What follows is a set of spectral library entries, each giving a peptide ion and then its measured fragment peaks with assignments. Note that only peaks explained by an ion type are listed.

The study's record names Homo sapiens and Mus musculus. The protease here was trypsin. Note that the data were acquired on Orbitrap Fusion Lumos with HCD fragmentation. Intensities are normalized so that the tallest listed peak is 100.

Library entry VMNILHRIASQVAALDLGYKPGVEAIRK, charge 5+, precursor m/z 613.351
201.123 / 12 "internal-LD-CO"
203.121 / 10 "a2"
229.118 / 11 "internal-LD"
242.150 / 5 "internal-VAA"
286.140 / 6 "internal-DLG"
292.166 / 6 "internal-YK"
300.156 / 8 "internal-ALD"
345.159 / 6 "b3"
435.264 / 10 "y8^2+"
444.267 / 17 "y12^3+"
478.606 / 8 "b13^3+"
482.608 / 8 "y13^3+"
487.336 / 9 "y4"
499.312 / 15 "y9^2+"
524.808 / 5 "b9^2+"
568.323 / 5 "b10^2+"
580.844 / 11 "y10^2+"
609.354 / 98 "y11^2+"
616.377 / 10 "y5"
623.348 / 19 "b11-H2O^2+"
632.353 / 67 "b11^2+"
665.896 / 63 "y12^2+"
681.887 / 72 "b12^2+"
714.404 / 6 "y13-H2O^2+"
717.406 / 88 "b13^2+"
723.409 / 100 "y13^2+"
752.924 / 90 "b14^2+"
772.463 / 4 "y7"
779.950 / 21 "y14^2+"
780.452 / 23 "y14^2+ M+1"
809.464 / 6 "b15^2+"
815.469 / 24 "y15^2+"
815.970 / 26 "y15^2+ M+1"
850.988 / 12 "y16^2+"
866.979 / 47 "b16^2+"
867.481 / 56 "b16^2+ M+1"
869.519 / 87 "y8"
997.616 / 6 "y9"
1048.607 / 6 "b9"
Estimated confidence: 0.99

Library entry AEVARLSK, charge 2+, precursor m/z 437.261
147.112 / 25 "y1"
173.092 / 52 "a2"
201.086 / 47 "b2"
201.123 / 4 "internal-LS"
234.144 / 8 "y2"
300.155 / 4 "b3"
337.221 / 18 "y6^2+"
392.737 / 11 "y7-H2O^2+"
401.742 / 8 "y7^2+"
428.261 / 22 "internal-ARLS"
503.329 / 5 "y4"
556.357 / 5 "y5-H2O"
557.341 / 4 "y5-NH3"
574.367 / 53 "y5"
640.377 / 4 "b6"
655.423 / 6 "y6-H2O"
673.435 / 100 "y6"
699.414 / 6 "a7"
727.409 / 12 "b7"
784.465 / 5 "y7-H2O"
802.477 / 16 "y7"
Estimated confidence: 0.99

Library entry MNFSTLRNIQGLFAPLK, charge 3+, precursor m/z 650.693
147.113 / 11 "y1"
218.096 / 4 "a2"
229.064 / 15 "b2-NH3"
235.108 / 3 "internal-FS"
246.091 / 53 "b2"
260.197 / 3 "y2"
357.250 / 45 "y3"
393.159 / 10 "b3"
428.287 / 13 "y4"
575.355 / 12 "y5"
628.877 / 8 "y11^2+"
685.418 / 15 "y12^2+"
727.432 / 4 "y13-NH3^2+"
735.943 / 34 "y13^2+"
745.461 / 33 "y7"
770.948 / 4 "y14-NH3^2+"
779.459 / 72 "y14^2+"
843.986 / 3 "y15-H2O^2+"
844.484 / 7 "y15-NH3^2+"
852.993 / 100 "y15^2+"
856.493 / 9 "y8-NH3"
873.519 / 16 "y8"
901.502 / 10 "y16-NH3^2+"
910.014 / 57 "y16^2+"
947.439 / 7 "b8-NH3"
964.465 / 8 "b8"
1060.525 / 5 "b9-NH3"
1077.548 / 6 "b9"
Estimated confidence: 0.99

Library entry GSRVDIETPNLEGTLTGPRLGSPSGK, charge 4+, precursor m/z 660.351
212.103 / 21 "internal-PN"
325.188 / 8 "internal-PNL"
388.220 / 6 "y4"
429.720 / 6 "b8^2+"
469.241 / 6 "b9-H2O^2+"
515.258 / 13 "b5"
526.263 / 8 "b10-H2O^2+"
528.794 / 10 "y11^2+"
585.336 / 9 "y12^2+"
591.810 / 8 "b11^2+"
594.324 / 66 "y18^3+"
628.006 / 8 "y19^3+"
628.342 / 20 "b6"
635.860 / 9 "y13^2+"
655.365 / 6 "y14-H2O^2+"
655.853 / 7 "precursor-H2O^4+"
656.098 / 8 "precursor-NH3^4+"
656.345 / 11 "precursor-NH3^4+ M+1"
664.371 / 100 "y14^2+"
719.886 / 13 "y15-H2O^2+"
728.892 / 79 "y15^2+"
757.385 / 45 "b7"
785.434 / 41 "y16^2+"
830.437 / 12 "a8"
833.944 / 6 "y17-NH3^2+"
840.421 / 22 "b8-H2O"
842.455 / 27 "y17^2+"
858.432 / 79 "b8"
882.470 / 15 "y18-NH3^2+"
890.981 / 39 "y18^2+"
955.532 / 10 "y10"
1056.579 / 11 "y11"
1069.529 / 22 "b10"
Estimated confidence: 0.99

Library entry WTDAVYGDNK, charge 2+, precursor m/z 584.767
147.113 / 8 "y1"
159.092 / 78 "immonium W"
244.130 / 6 "y2-NH3"
260.140 / 16 "a2"
261.156 / 31 "y2"
286.140 / 5 "internal-DAV"
288.119 / 5 "internal-TDA"
288.135 / 15 "b2"
336.120 / 4 "internal-YGD"
376.183 / 8 "y3"
385.151 / 4 "b3-H2O"
387.188 / 6 "internal-TDAV"
403.162 / 10 "b3"
433.205 / 37 "y4"
450.163 / 4 "internal-YGDN"
474.199 / 6 "b4"
576.255 / 8 "precursor-NH3^2+"
578.258 / 4 "y5-H2O"
579.241 / 6 "y5-NH3"
596.268 / 83 "y5"
695.336 / 31 "y6"
766.373 / 32 "y7"
881.400 / 100 "y8"
964.436 / 6 "y9-H2O"
982.447 / 71 "y9"
Estimated confidence: 0.99